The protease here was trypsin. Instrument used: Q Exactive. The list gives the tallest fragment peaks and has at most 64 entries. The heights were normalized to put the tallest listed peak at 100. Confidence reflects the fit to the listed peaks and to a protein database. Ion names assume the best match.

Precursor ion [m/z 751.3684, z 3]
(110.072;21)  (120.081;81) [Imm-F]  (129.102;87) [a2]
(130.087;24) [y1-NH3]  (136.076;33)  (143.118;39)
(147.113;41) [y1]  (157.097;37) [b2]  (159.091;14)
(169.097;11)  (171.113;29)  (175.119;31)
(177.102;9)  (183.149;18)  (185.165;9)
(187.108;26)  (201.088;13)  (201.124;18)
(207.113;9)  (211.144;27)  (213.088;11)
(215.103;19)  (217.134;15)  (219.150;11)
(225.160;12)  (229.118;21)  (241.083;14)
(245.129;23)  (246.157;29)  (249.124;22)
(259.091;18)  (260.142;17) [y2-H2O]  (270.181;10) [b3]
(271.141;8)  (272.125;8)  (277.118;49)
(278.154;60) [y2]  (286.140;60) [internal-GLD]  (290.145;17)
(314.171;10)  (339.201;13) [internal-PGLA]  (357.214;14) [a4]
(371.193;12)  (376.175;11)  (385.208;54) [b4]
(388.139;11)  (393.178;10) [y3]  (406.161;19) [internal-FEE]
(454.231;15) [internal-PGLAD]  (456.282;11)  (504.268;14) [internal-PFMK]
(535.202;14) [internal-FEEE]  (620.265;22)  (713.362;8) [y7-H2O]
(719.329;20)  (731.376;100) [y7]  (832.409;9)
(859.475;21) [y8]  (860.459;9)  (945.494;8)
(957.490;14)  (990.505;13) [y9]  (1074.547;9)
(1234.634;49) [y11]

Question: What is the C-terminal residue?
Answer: That is lysine (K).

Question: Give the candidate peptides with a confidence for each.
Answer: {"VGLDVFEEEPFMKPGLADMK": "very strong, 99%"}

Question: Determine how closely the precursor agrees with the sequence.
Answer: We calculate m/z 751.3708, so the error is -3.2 ppm.

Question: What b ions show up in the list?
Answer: b2, b3 and b4.